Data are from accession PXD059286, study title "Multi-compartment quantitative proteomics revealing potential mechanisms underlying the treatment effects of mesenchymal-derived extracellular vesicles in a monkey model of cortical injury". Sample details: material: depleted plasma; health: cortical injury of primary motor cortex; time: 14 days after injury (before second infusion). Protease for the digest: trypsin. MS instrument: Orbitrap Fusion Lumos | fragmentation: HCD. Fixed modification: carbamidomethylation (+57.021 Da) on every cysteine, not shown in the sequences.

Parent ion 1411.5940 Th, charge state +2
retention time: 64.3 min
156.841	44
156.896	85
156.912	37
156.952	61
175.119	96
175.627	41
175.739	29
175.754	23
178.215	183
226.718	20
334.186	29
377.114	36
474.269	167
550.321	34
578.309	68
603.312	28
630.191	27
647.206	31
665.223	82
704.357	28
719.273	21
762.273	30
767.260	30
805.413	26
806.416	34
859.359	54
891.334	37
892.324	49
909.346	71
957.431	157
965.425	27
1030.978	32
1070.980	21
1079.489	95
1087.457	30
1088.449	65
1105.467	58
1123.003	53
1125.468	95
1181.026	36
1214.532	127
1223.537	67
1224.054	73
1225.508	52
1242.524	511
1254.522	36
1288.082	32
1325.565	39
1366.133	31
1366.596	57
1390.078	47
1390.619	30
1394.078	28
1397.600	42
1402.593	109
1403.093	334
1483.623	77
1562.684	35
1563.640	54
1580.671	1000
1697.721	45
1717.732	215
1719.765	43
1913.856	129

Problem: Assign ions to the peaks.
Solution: 175.119 (y1) | 334.186 (PVH internal) | 377.114 (b3) | 474.269 (y4) | 578.309 (PFPVH internal) | 603.312 (y5) | 647.206 (b6-H2O) | 665.223 (b6) | 704.357 (y6) | 762.273 (b7) | 805.413 (y7) | 859.359 (y15(2+)) | 891.334 (b8-H2O) | 892.324 (b8-NH3) | 909.346 (b8) | 957.431 (y17(2+)) | 965.425 (y8) | 1030.978 (y18(2+)) | 1070.980 (y19-NH3(2+)) | 1079.489 (y19(2+)) | 1087.457 (b10-H2O) | 1088.449 (b10-NH3) | 1105.467 (b10) | 1123.003 (y20(2+)) | 1125.468 (y9) | 1214.532 (y22-H2O(2+)) | 1223.537 (y22(2+)) | 1225.508 (b11-NH3) | 1242.524 (b11) | 1254.522 (y10) | 1288.082 (y23(2+)) | 1325.565 (y11) | 1402.593 (p-H2O(2+)) | 1403.093 (p-NH3(2+)) | 1483.623 (y13) | 1562.684 (y14-H2O) | 1563.640 (y14-NH3) | 1580.671 (y14) | 1697.721 (b16) | 1717.732 (y15) | 1913.856 (y17)

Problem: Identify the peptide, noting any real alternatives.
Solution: {"SCESNSPFPVHPGTAECCTTEGLER": "99%"}

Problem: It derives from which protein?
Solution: Vitamin D-binding protein (GC, F6WR51), residues 111 to 135.

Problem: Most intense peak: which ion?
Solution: m/z 1580.671, ion y14, the last 14 residues (PGTAECCTTEGLER), charge 1+.